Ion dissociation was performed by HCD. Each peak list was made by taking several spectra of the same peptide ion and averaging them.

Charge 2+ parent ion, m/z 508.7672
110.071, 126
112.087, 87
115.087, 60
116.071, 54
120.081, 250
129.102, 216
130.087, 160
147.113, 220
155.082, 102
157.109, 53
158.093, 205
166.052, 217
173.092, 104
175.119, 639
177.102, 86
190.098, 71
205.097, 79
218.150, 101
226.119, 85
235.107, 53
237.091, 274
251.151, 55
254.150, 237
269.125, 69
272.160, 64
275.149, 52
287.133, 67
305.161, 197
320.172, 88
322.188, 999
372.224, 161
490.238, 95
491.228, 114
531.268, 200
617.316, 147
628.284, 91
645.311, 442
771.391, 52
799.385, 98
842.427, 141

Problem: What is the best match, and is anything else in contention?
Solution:
* RYPNNPGAK | 99%

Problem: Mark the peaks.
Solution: b5 (645.311), y1 (147.113), y1-H2O (129.102), b4 (531.268), y4 (372.224), y1-NH3 (130.087), a5 (617.316), y2 (218.150), b7 (799.385), b5-NH3 (628.284), b2 (320.172), imm(R-NH3) (112.087), int(PGA) (226.119), int(NPG) (269.125), a7 (771.391)

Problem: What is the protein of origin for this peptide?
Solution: Penicillin-binding protein activator LpoA (lpoA, P45464), residues 231 to 239.

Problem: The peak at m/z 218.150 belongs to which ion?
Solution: The peak at m/z 218.150 comes from y2, that is, the last 2 residues (AK), charge 1+.

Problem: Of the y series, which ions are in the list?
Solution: y1, y2 and y4.